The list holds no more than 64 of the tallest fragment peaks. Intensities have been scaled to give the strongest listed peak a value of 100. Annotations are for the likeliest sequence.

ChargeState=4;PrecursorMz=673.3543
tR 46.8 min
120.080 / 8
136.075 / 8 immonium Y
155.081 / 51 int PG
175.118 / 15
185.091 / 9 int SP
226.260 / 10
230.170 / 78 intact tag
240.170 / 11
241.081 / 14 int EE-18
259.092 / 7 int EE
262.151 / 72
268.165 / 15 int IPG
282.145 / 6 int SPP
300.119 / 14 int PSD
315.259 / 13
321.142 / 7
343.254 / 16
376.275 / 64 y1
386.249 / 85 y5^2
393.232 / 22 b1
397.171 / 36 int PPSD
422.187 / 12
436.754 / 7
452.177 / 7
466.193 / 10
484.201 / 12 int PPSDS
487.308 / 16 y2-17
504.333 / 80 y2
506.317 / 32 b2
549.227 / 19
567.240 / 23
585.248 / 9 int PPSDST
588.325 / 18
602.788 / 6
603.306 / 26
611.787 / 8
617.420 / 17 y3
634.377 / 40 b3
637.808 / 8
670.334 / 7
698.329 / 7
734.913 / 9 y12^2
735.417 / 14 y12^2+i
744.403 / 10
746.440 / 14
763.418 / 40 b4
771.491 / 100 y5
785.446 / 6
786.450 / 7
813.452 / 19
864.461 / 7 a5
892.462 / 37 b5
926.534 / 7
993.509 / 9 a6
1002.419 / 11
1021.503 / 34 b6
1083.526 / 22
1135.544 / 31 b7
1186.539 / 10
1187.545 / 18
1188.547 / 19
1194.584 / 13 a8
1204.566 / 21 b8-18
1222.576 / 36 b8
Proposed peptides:
  (tmt)-YLQEEENSPPSDSTIPGIQK(tmt): 99%
Mods: a TMT 6/10/11-plex tag on the N-terminus and a TMT 6/10/11-plex tag on K20
Molecular formula: C112[13C]8H190N26[15N]2O41
Precursor error: +1.1 ppm
Explained intensity: 68%
Bond coverage: 12 of 19
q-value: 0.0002
Organism: Homo sapiens
Order not shown by the fragments: P9-I15, P16-G17

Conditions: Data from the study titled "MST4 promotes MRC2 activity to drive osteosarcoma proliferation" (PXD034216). Species: Homo sapiens. Recorded for this sample: strain: SaOS-2; material: osteosarcoma cells; tmt mix: MST4 overexpression and empty vector control, three replicates each. The proteins underwent trypsin digestion. Spectra from Orbitrap Fusion, fragmentation method HCD.